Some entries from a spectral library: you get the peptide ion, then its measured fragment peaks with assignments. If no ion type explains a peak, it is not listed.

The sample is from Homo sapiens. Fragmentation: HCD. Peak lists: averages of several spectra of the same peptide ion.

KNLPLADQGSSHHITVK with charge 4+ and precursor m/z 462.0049
129.102 873 y1-H2O
130.086 548 y1-NH3
147.113 923 y1
159.076 85 int. AD-CO
173.128 179 int. TV-CO
183.149 220 int. LP-CO
187.071 195 int. AD
201.123 85 int. TV
211.144 181 int. LP
223.156 120 int. HI-CO
243.146 101 b2
244.092 202 int. DQ
246.181 285 y2
251.150 113 int. HI
282.181 111 int. PLA
325.186 117 int. NLP
338.219 344 b3-H2O
339.203 153 b3-NH3
347.228 416 y3
356.229 847 b3
367.718 121 y6²⁺
397.208 172 int. PLAD
411.236 85 y7²⁺
425.287 187 a4
435.271 253 b4-H2O
436.258 193 b4-NH3
453.281 999 b4
454.752 89 y8²⁺
460.313 206 y4
474.256 89 y9-H2O²⁺
483.262 435 y9²⁺
538.285 165 y10-H2O²⁺
538.371 162 a5
538.779 571 y10-NH3²⁺
549.341 125 b5-NH3
566.366 817 b5
597.372 335 y5
604.804 206 y11²⁺
637.403 139 b6
640.322 120 y12²⁺
734.430 86 y6
821.463 102 y7
965.515 185 y9
Estimated confidence: very high

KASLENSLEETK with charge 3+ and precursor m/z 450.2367
129.102 999 y1-H2O
130.086 331 y1-NH3
147.113 502 y1
173.129 423 int. SL-CO
183.113 124 b2-NH3
200.139 169 b2
201.123 170 int. SL
202.082 71 int. NS
215.139 110 int. LE-CO
226.082 79 int. EN-H2O
230.150 244 y2-H2O
231.097 82 int. ET
241.081 99 int. EE-H2O
243.133 117 int. LE
244.092 88 int. EN
248.161 839 y2
259.093 125 int. EE
269.160 60 b3-H2O
270.145 98 b3-NH3
287.171 71 b3
356.686 119 b7-H2O²⁺
357.180 83 b7-NH3²⁺
359.193 386 y3-H2O
372.261 122 a4
377.204 186 y3
400.257 329 b4
488.234 563 y4-H2O
506.245 815 y4
511.289 80 b5-H2O
529.300 333 b5
619.327 364 y5
626.319 113 b6-NH3
643.341 143 b6
706.361 177 y6
712.362 91 b7-H2O
730.376 128 b7
802.396 61 y7-H2O
820.406 63 y7
Estimated confidence: very high

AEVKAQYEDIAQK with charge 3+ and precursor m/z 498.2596
129.102 999 y1-H2O
130.086 116 y1-NH3
136.076 478 Y immonium
147.113 173 y1
173.092 716 a2
183.077 50 b2-H2O
200.103 147 int. AQ
201.087 450 b2
201.123 193 int. EV-CO
228.171 109 int. VK
229.118 97 int. EV
257.162 119 y2-H2O
258.144 177 y2-NH3
265.118 44 int. YE-CO
275.172 146 y2
293.113 54 int. YE
299.207 44 int. VKA
300.156 85 b3
328.194 34 y3-H2O
329.180 40 y3-NH3
346.209 269 y3
408.141 66 int. YED
410.239 76 b4-H2O
421.176 30 int. QYE
459.294 179 y4
481.275 50 b5-H2O
574.319 210 y5
597.313 116 y10²⁺
627.344 125 b6
646.843 72 y11²⁺
703.356 93 y6
790.407 37 b7
848.412 48 y7-H2O
866.420 126 y7
994.484 48 y8
1048.499 35 y9-NH3
1065.519 157 y9
1193.606 31 y10
Estimated confidence: very high